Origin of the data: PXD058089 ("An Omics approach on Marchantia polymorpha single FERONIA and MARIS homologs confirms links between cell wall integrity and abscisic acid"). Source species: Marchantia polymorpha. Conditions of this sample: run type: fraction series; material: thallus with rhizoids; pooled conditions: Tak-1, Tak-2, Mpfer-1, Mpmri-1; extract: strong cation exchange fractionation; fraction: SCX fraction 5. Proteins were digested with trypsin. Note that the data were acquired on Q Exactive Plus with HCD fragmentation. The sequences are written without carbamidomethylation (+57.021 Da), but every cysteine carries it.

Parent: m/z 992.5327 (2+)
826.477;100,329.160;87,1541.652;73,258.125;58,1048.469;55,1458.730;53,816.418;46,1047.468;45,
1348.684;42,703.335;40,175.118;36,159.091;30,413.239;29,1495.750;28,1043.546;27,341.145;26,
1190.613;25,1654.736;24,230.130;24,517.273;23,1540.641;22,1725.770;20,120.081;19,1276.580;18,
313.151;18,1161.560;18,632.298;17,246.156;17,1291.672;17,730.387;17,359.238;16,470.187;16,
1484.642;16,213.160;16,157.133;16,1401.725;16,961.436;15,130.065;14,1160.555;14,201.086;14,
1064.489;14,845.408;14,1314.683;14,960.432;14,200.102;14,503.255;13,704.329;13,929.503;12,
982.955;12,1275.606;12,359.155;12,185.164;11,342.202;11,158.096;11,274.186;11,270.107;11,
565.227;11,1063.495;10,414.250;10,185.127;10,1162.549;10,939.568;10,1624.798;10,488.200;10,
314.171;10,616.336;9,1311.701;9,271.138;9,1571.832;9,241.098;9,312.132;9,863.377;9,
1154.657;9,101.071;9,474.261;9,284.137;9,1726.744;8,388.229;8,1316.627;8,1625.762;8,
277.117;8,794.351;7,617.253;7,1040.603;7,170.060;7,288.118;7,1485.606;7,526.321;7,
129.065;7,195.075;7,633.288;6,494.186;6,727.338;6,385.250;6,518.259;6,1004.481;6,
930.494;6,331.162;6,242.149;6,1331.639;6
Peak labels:
y7: 826.477
y13: 1458.730
y1: 175.118
b4: 413.239
b2: 213.160
y12: 1401.725
y11: 1314.683
y4: 503.255
a2: 185.164
b3: 342.202
y8: 939.568
LEA internal: 314.171
y5: 616.336
y14: 1571.832
y10: 1154.657
y3: 388.229
y9: 1040.603
b5: 526.321
AIG internal: 242.149
Rank 1: VLEAIGSCNTIPILDVNR (99%)
Modifications: only the fixed ones
Error: +2.5 ppm
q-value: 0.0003
Residues whose order the peaks leave open: V1-L2, P12-I13, V16-N17
Probable second peptide in the scan: ETGAEFGTFNILADNEVR/2 at m/z 991.98, with y2 274.186, b3 288.118, b4 359.155, b5 488.200, y4 517.273, y5 632.298, y6 703.335, y7 816.418, y8 929.503, y9 1043.546, y10 1190.613, y12 1348.684, y13 1495.750, y14 1624.798